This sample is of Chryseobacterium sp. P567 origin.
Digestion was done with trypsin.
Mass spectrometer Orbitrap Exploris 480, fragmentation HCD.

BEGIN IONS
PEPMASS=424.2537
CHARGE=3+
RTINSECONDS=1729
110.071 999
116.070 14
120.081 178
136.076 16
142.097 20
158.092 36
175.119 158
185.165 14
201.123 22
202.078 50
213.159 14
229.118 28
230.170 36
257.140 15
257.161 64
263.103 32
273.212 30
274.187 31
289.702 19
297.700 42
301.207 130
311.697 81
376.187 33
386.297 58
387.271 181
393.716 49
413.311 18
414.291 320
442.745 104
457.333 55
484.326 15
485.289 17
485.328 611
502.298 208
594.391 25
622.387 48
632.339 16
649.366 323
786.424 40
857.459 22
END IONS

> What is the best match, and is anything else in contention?
(+229.16)-AIAHFDIVR
Chance of being right: 99%

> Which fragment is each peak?
immonium H	110.07
immonium F	120.08
y1-NH3	158.09
y1	175.12
IV-CO internal	185.17
DI-CO internal	201.12
IV internal	213.16
DI internal	229.12
whole tag	230.17
y2-NH3	257.16
FD internal	263.10
a1	273.21
y2	274.19
b1	301.21
b4²⁺	311.70
FDI internal	376.19
a2	386.30
y3	387.27
y6²⁺	393.72
b2	414.29
b6²⁺	442.75
a3	457.33
b3	485.33
y4	502.30
a4	594.39
b4	622.39
y5-NH3	632.34
y5	649.37
y6	786.42
y7	857.46